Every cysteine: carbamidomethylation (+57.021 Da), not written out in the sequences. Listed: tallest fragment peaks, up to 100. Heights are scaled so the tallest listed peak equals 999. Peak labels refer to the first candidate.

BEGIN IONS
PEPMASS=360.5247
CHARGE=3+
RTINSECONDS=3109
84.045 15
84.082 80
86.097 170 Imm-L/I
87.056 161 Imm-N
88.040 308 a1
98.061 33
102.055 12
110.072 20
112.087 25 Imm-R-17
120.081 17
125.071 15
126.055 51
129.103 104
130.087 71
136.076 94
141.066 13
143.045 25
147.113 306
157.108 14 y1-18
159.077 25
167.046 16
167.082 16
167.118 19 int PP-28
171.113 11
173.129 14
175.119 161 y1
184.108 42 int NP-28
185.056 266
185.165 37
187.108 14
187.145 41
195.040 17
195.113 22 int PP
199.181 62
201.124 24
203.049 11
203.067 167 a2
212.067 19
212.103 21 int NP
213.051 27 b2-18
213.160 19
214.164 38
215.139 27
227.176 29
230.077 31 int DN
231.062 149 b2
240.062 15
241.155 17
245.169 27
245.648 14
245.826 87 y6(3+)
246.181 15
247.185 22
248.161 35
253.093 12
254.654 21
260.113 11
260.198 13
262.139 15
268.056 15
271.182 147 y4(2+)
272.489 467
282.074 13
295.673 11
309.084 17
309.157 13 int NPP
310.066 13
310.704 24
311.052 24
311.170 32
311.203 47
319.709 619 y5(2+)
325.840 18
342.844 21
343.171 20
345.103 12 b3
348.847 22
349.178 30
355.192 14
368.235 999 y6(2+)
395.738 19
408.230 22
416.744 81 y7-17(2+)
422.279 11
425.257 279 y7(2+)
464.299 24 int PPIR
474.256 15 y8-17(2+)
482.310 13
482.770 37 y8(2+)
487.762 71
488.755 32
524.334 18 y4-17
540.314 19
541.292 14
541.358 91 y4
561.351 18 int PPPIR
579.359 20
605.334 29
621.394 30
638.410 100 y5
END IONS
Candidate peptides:
  DDNPPPIRR - 0.99
Elemental formula: C45H74N16O15
Mass error: +0.3 ppm
Protein match: Serine/arginine (SR)-type shuttling mRNA binding protein NPL3 (NPL3, Q01560)
Location: 273-281
Species: Saccharomyces cerevisiae
Precursor neutral mass: 1078.552 Da
Order not fixed by the main ion series: P6-R8

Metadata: Organism: Saccharomyces cerevisiae. Recorded for this sample: treatment: anti-FLAG pull-down (bait Xrn1-FLAG); extract: SDS-PAGE in-gel tryptic digest. Protein digestion was performed with trypsin. Data were collected with HCD fragmentation on Q Exactive.